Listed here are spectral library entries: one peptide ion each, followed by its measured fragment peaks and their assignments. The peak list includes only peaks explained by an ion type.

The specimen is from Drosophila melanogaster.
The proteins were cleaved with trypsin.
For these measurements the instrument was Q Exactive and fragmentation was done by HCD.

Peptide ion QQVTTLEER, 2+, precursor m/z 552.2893
101.071	33	a1
102.055	15	imm E
158.092	16	y1-NH3
175.120	100	y1
239.113	46	b2-H2O
240.098	61	b2-NH3
304.161	56	y2
546.288	20	y4
647.336	39	y5
748.381	71	y6
847.452	54	y7
Assignment confidence: secure, 99%

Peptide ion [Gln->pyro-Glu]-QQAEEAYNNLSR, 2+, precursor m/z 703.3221
102.056	24	imm E
136.076	72	imm Y
175.120	36	y1
201.087	82	internal-AE
201.125	33	internal-LS
240.098	100	b2
259.093	32	internal-EE
262.153	29	y2
311.136	66	b3
440.178	26	b4
603.323	46	y5
766.387	69	y6
837.424	53	y7
966.461	30	y8
Assignment confidence: secure, 99%

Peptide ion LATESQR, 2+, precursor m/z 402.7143
101.071	3	imm Q
102.055	4	imm E
112.087	6	imm R-NH3
155.082	2	internal-AT-H2O
157.134	22	a2
158.093	19	y1-NH3
173.092	3	internal-AT
175.119	100	y1
185.128	7	b2
203.103	5	internal-TE-CO
213.087	3	internal-TE-H2O
216.098	7	internal-SQ
231.099	4	internal-TE
286.152	5	y2-NH3
303.178	2	y2
390.209	18	y3
501.242	3	y4-H2O
519.254	11	y4
620.301	25	y5
673.329	8	y6-H2O
691.338	17	y6
Assignment confidence: secure, 99%

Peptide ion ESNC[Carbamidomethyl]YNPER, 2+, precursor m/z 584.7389
102.056	23	a1
112.087	5	imm R-NH3
133.043	22	imm C(cam)
136.076	32	imm Y
158.093	10	y1-NH3
175.119	77	y1
184.072	8	internal-SN-H2O
189.088	11	a2
199.072	17	b2-H2O
199.107	5	internal-PE-CO
202.084	7	internal-SN
212.103	26	internal-NP
227.102	12	internal-PE
275.081	10	internal-NC[Carbamidomethyl]
287.134	5	y2-NH3
304.161	7	y2
313.115	28	b3-H2O
383.202	5	y3-H2O
384.189	31	y3-NH3
401.214	100	y3
473.146	11	b4-H2O
498.231	20	y4-NH3
515.257	57	y4
678.323	57	y5
838.351	21	y6
935.365	5	y7-NH3
952.392	11	y7
Assignment confidence: secure, 99%